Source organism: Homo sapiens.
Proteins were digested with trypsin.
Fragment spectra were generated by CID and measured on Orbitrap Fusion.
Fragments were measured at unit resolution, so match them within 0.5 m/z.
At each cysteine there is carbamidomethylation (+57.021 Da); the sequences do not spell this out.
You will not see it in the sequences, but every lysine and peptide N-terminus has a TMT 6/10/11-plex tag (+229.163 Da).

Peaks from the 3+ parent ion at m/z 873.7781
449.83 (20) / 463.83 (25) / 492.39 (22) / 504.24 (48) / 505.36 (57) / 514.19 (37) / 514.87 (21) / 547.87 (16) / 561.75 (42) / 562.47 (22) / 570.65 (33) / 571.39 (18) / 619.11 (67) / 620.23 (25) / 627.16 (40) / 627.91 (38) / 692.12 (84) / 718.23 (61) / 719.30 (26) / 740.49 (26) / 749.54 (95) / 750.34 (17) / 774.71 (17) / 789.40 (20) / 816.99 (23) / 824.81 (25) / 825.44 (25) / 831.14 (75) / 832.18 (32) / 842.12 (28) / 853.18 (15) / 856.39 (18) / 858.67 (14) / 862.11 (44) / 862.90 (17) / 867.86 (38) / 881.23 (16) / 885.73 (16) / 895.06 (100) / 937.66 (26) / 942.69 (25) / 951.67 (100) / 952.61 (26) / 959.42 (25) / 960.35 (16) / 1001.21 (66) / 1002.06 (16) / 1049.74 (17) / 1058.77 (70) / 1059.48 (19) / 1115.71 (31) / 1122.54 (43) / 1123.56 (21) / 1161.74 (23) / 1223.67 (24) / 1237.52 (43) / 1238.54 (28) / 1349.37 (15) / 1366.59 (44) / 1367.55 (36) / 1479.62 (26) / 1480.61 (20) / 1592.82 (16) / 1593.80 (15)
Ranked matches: {"TATQTGHTLLEDYQIVDNSQR": "confident, 99%"}
Precursor error: -0.6 ppm | Share of listed intensity explained: 62% | Backbone bonds with an ion: 14 of 20 | Protein match: Spartin (SPART, Q8N0X7) | Order not shown by the fragments: T1-T3, Q4-G6, S19-R21
Annotation: b7²⁺ = 463.83, y4 = 504.24, b8²⁺ = 514.19, b9²⁺ = 570.65, y5 or y10²⁺ = 619.11, b10²⁺ = 627.16, b11²⁺ = 692.12, y6 = 718.23, y6 iso1 = 719.30, y12²⁺ or b12-H2O²⁺ = 740.49, b12²⁺ = 749.54, b6 = 789.40, b13²⁺ = 831.14, prec-H2O³⁺ = 867.86, b14²⁺ = 895.06, b15-H2O²⁺ = 942.69, b15²⁺ = 951.67, y8 = 959.42, y8 iso1 = 960.35, b16²⁺ = 1001.21, y18²⁺ = 1059.48, b18²⁺ = 1115.71, y9 = 1122.54, y10 = 1237.52, y10 iso1 = 1238.54, y11 = 1366.59, y11 iso1 = 1367.55, y12 = 1479.62, y12 iso1 = 1480.61, y13 = 1592.82, y13 iso1 = 1593.80